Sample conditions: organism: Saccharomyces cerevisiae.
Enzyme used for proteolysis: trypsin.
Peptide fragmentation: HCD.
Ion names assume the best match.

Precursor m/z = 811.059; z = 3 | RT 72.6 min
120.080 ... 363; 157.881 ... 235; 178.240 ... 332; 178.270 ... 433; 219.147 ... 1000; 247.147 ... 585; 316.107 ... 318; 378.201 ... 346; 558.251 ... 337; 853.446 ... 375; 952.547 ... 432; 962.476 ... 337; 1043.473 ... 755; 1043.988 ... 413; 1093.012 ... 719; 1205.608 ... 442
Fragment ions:
| m/z | ion |
|---|---|
| 120.080 | immonium F |
| 219.147 | a2 |
| 247.147 | b2 |
| 378.201 | y4 |
| 962.476 | y9 |
| 1043.473 | y20^2+ |
| 1093.012 | y21^2+ |
| 1205.608 | y11 |
Matches:
* FVVGGDTGYTTQDKQEDVIGSSK | 60%
Precursor neutral mass: 2430.155 Da